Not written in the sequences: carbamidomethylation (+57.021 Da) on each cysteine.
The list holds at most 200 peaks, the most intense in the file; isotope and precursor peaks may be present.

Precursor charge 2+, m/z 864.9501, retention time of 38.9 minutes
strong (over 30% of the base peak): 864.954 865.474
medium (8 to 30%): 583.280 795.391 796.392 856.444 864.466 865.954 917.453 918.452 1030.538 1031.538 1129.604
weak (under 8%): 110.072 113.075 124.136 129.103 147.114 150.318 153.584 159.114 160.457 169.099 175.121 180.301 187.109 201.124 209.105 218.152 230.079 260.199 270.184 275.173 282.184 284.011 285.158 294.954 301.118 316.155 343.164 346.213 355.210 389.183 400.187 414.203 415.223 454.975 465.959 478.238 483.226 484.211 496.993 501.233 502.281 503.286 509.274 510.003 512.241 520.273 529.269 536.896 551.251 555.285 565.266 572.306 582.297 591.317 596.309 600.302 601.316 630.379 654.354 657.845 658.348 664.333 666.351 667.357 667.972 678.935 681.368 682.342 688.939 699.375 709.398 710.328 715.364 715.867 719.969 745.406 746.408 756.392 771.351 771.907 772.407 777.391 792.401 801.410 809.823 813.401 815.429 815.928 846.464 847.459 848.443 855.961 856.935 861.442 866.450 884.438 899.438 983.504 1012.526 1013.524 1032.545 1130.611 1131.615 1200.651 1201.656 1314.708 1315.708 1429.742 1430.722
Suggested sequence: VSLDNAVLGDDKFHAK
Confidence: 0.90
Modifications: none | Matched intensity: 52% | Observed mass: 1727.886 Da | Order not shown by the fragments: G9-D10
Fragment ions:
- y1, 147.11
- y2, 218.15
- y3, 355.21
- y4, 502.28
- y5, 630.38
- y6, 745.41
- y8, 917.45
- y9, 1030.54
- y10, 1129.60
- y11, 1200.65
- y12, 1314.71
- y12(2+), 657.85
- y13, 1429.74
- y13(2+), 715.36
- y14(2+), 771.91
- y15(2+), 815.43
- b2, 187.11
- b4, 415.22
- b5, 529.27
- b6, 600.30
- b7, 699.38
- b14(2+), 756.39
- y1-18, 129.10
- y2-17, 201.12
- y8-18, 899.44
- y9-18, 1012.53
- b2-18, 169.10
- b3-18, 282.18
- b5-17, 512.24
- b6-18, 582.30
- b6-17, 583.28
- b7-18, 681.37
- b7-17, 682.34
- a2, 159.11
- a6, 572.31
- prec-18(2+), 855.96
- prec-17(2+), 856.44
- prec(2+), 864.95
- internal-HA, 209.11
- internal-DN, 230.08
- internal-VLG, 270.18
- internal-NAV, 285.16
- internal-DNA, 301.12
- internal-SLD, 316.16
- internal-LDN, 343.16
- internal-DNAV, 400.19
- internal-LDNA, 414.20
- Imm-H, 110.07
- y4 13C, 503.29
- y12(2+) 13C, 658.35
- y6 13C, 746.41
- y14(2+) 13C, 772.41
- y15(2+) 13C, 815.93
- y8 13C, 918.45
- y9-18 13C, 1013.52
- y9 13C, 1031.54
- y9 13C2, 1032.55
- y10 13C, 1130.61
- y10 13C2, 1131.62
- y11 13C, 1201.66
- y12 13C, 1315.71

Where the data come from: Origin (species): Homo sapiens. The method of fragmentation was HCD.